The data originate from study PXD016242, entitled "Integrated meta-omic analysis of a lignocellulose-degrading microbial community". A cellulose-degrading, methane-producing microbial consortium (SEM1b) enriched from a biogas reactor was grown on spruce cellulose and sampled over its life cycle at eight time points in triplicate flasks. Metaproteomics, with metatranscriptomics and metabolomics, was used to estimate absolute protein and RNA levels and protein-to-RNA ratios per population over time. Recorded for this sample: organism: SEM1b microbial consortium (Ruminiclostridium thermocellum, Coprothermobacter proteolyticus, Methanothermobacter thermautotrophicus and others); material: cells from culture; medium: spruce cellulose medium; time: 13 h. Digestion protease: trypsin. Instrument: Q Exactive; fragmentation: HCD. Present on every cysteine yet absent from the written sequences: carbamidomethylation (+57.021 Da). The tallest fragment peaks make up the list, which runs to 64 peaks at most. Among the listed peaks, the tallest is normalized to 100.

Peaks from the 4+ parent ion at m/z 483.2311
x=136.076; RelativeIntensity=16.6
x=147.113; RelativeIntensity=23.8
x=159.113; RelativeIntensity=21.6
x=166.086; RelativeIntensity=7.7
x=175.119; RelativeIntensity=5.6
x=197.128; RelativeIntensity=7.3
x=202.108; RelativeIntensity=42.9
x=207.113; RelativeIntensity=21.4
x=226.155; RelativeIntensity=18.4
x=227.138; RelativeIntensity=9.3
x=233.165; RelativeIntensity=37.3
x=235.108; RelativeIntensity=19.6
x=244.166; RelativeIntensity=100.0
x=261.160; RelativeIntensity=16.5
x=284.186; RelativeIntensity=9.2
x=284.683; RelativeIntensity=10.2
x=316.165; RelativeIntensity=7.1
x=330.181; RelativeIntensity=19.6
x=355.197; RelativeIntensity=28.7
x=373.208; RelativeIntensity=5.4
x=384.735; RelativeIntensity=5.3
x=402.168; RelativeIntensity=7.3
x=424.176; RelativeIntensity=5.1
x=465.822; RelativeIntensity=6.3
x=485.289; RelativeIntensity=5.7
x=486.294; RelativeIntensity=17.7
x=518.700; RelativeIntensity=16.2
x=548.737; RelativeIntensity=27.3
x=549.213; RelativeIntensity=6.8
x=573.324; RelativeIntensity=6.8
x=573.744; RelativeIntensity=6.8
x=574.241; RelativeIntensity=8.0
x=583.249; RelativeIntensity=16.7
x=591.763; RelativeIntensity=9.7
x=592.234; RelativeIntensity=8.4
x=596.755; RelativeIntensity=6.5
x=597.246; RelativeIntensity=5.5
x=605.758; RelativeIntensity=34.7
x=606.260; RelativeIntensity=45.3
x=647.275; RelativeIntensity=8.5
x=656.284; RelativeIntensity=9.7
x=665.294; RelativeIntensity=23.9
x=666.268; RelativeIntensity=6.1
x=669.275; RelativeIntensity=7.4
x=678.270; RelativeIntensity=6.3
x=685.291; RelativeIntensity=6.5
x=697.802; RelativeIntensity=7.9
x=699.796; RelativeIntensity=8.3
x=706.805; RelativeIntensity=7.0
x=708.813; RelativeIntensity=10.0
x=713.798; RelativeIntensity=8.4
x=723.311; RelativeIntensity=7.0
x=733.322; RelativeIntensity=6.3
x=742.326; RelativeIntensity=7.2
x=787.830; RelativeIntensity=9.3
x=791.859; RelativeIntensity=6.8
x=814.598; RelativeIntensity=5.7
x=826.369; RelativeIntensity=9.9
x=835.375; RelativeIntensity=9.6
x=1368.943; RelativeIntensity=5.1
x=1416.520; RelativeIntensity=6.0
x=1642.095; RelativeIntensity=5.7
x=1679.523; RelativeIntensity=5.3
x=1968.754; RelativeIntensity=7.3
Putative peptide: IFSVATFYENFSLEPK plus a calcium ion in place of two protons (+37.947 Da), site not determined
Reliability: fairly confident
Other possibilities: none
Taxon: Acetivibrio thermocellus
Observed mass: 1928.895 Da
Fragment assignments: 147.113 -> y1 | 244.166 -> y2 | 373.208 -> y3 | 486.294 -> y4 | 573.324 -> y5 | 656.284 -> y10^2 | 706.805 -> y11^2 | 742.326 -> y12^2 | 791.859 -> y13^2 | 835.375 -> y14^2 | 261.160 -> b2 | 226.155 -> y2-18 | 227.138 -> y2-17 | 355.197 -> y3-18 | 573.744 -> y9-18^2 | 647.275 -> y10-18^2 | 697.802 -> y11-18^2 | 733.322 -> y12-18^2 | 826.369 -> y14-18^2 | 330.181 -> b3-18 | 233.165 -> a2 | 207.113 -> internal-FS-28 | 235.108 -> internal-FS | 136.076 -> immonium Y | 574.241 -> y9-18^2 isotope